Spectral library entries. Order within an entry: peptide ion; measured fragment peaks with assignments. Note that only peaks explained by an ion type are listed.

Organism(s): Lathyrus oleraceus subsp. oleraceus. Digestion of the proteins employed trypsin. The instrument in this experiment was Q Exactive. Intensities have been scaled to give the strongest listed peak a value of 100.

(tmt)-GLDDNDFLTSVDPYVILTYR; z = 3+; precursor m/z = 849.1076
[
120.081 <65> <Imm-F>
136.076 <14> <Imm-Y>
175.119 <11> <y1>
201.123 <9> <internal-LD-28>
229.118 <9> <internal-LD>
230.170 <22> <tag ion>
233.128 <12> <internal-PY-28>
261.123 <18> <internal-PY>
287.192 <5> <b1>
321.156 <4> <y2-17>
344.144 <6> <internal-LDD>
360.191 <14> <internal-PYV>
376.150 <7> <internal-DPY>
400.276 <9> <b2>
439.230 <4> <y3>
473.277 <5> <internal-PYVI>
515.302 <22> <b3>
552.312 <7> <y4>
630.329 <18> <b4>
665.398 <11> <y5>
744.375 <18> <b5>
764.466 <6> <y6>
859.399 <100> <b6>
927.531 <4> <y7>
978.476 <9> <a7>
1006.469 <20> <b7>
1024.583 <58> <y8>
1139.614 <7> <y9>
]
Conf.: probable

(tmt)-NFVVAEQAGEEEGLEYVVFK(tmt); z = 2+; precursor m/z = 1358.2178
[
136.076 <3> <Imm-Y>
171.113 <4> <internal-VA>
187.072 <6> <internal-GE>
201.087 <5> <internal-AE>
230.170 <51> <tag ion>
240.097 <3> <internal-EQ-18>
241.082 <5> <internal-EE-18>
258.108 <5> <internal-EQ>
259.093 <4> <internal-EE>
293.113 <3> <internal-EY>
298.103 <5> <internal-GEE-18>
300.155 <5> <internal-VAE>
316.114 <6> <internal-GEE>
316.218 <9> <a1>
344.213 <52> <b1>
376.275 <30> <y1>
463.286 <42> <a2>
491.281 <100> <b2>
523.343 <34> <y2>
562.356 <21> <a3>
590.350 <94> <b3>
622.413 <31> <y3>
661.422 <6> <a4>
689.419 <57> <b4>
721.483 <9> <y4>
760.455 <36> <b5>
861.501 <8> <a6>
884.544 <10> <y5>
889.499 <24> <b6>
1017.559 <13> <b7>
1088.598 <9> <b8>
]
Conf.: secure